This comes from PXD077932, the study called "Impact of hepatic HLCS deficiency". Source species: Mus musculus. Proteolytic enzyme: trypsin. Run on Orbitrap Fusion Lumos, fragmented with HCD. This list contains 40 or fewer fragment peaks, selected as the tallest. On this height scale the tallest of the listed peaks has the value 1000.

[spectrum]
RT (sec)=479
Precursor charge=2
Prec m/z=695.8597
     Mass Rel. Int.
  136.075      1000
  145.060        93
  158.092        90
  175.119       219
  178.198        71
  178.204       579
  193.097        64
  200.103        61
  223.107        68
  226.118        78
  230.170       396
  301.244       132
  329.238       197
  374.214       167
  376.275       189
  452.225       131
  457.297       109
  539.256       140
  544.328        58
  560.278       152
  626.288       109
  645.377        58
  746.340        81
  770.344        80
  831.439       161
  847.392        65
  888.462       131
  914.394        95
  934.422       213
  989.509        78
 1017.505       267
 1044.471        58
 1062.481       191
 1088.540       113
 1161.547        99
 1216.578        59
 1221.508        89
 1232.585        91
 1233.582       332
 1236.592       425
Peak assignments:
y1 175.12
y3 374.21
y5 560.28
y7 746.34
y8 847.39
y9 934.42
y10 1062.48
b1 329.24
b2 457.30
b3 544.33
b4 645.38
b6 831.44
b7 888.46
b8 1017.51
b9 1088.54
y1-NH3 158.09
y10-H2O 1044.47
a1 301.24
a8 989.51
whole tag 230.17
Sequence: [+229.1629]-VQSTGEGEAQR
Reliability: very strong, 99%
Molecular formula: C53[13C]4H96N17[15N]O22 | Monoisotopic mass: 1389.7051 Da | Mass error: -0.2 ppm | Intensity explained: 43% | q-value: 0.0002 | Source protein: Protein FAM91A1 (Fam91a1, Q3UVG3) | Species: Mus musculus | Stretches of unproven order: G5-E6